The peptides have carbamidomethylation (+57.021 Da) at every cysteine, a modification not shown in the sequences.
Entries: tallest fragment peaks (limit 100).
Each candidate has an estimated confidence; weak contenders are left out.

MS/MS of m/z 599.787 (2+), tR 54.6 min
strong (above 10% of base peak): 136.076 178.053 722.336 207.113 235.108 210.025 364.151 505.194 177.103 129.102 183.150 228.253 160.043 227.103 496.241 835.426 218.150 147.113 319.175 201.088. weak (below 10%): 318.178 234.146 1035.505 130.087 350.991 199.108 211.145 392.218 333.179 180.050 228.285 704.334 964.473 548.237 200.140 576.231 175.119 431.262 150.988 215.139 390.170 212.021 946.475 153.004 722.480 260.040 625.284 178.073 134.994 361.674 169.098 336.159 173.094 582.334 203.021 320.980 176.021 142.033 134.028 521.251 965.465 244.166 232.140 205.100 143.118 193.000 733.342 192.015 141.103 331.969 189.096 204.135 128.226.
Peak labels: [(147.113, "y1 +K"), (218.150, "y2 +A"), (333.179, "y3 +D"), (496.241, "y4 +Y"), (625.284, "y5 +E"), (722.336, "y6 +P"), (361.674, "y6^2"), (835.426, "y7 +L"), (964.473, "y8 +E"), (1035.505, "y9 +A"), (235.108, "b2 +YA"), (364.151, "b3 +E"), (129.102, "y1-H2O"), (130.087, "y1-NH3"), (200.140, "y2-H2O"), (704.334, "y6-H2O"), (207.113, "a2"), (336.159, "a3"), (173.094, "int AE-CO"), (183.150, "int LP-CO"), (199.108, "int PE-CO"), (201.088, "int AE"), (211.145, "int LP"), (227.103, "int PE"), (390.170, "int PEY"), (505.194, "int PEYD"), (576.231, "int PEYDA"), (136.076, "imm Y")]
Hits:
1) YAELPEYDAK: confident
PTMs: none
Chemical formula: C55H79N11O19
Bond coverage: 9 of 9
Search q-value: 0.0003
Observed mass: 1197.559 Da

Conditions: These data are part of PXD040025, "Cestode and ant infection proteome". Taxonomy: Temnothorax nylanderi. Haemolymph in ammonium bicarbonate, reduced (DTT), alkylated (iodoacetamide), LysC/trypsin digested, C18 StageTip; nanoLC 50 cm C18, 90 min gradient, Orbitrap Exploris 480 Top20 DDA with HCD. Cleaved with trypsin. Note that fragmentation was by HCD.